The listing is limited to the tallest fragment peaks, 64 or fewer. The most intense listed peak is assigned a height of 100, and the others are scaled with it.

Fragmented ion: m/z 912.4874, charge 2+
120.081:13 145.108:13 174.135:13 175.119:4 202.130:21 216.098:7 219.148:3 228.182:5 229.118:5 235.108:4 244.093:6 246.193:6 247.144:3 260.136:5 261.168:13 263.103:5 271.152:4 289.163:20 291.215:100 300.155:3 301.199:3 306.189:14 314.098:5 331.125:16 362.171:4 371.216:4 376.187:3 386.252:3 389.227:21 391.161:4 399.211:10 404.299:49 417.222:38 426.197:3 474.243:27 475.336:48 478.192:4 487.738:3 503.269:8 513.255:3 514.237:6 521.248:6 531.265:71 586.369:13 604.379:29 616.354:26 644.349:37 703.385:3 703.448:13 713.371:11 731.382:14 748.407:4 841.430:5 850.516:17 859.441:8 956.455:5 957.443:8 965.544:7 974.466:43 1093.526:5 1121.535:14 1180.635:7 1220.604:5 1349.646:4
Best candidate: (itraq4)-GSQGGLSQDFVEALK(itraq4) (0.99)
Mods: an iTRAQ 4-plex tag on the N-terminus and an iTRAQ 4-plex tag on K15; Error: -3.6 ppm; Intensity explained: 92%; Backbone bonds with an ion: 14 of 14; Protein match: Probable D-lactate dehydrogenase, mitochondrial (Ldhd, Q7TNG8); Location: 22-36; Neutral mass: 1822.960 Da
Labelled peaks: immonium F = 120.08, cleaved tag = 145.11, a1 = 174.14, b1 = 202.13, internal-SQ = 216.10, internal-FV-CO = 219.15, internal-VE = 229.12, internal-DF-CO = 235.11, internal-QD = 244.09, internal-FV = 247.14, a2 = 261.17, internal-DF = 263.10, b2-H2O = 271.15, b2 = 289.16, y1 = 291.22, internal-VEA = 300.16, internal-SQD = 331.13, internal-DFV = 362.17, internal-FVE = 376.19, a3 = 389.23, internal-QDF = 391.16, b3-H2O = 399.21, y2 = 404.30, b3 = 417.22, b4 = 474.24, y3 = 475.34, internal-SQDF = 478.19, a5 = 503.27, b5-H2O = 513.26, b5-NH3 = 514.24, b5 = 531.27, y4-H2O = 586.37, y4 = 604.38, a6 = 616.35, b6 = 644.35, a7 = 703.39, y5 = 703.45, b7-H2O = 713.37, b7 = 731.38, b8-H2O = 841.43, y6 = 850.52, b8 = 859.44, b9-H2O = 956.46, b9-NH3 = 957.44, y7 = 965.54, b9 = 974.47, b10 = 1121.54, y9 = 1180.64, b11 = 1220.60, b12 = 1349.65

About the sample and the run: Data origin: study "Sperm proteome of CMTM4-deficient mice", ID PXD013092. Organism(s): Mus musculus. Cmtm4 knockout mice made by CRISPR-Cas9 show male infertility. Sperm proteins from pooled knockout and wild-type mice were compared by iTRAQ-labelled quantitative proteomics. Recorded for this sample: material: sperm; itraq mix: Cmtm4 knockout and wild type. Digestion enzyme: trypsin. Analysis was carried out on Q Exactive.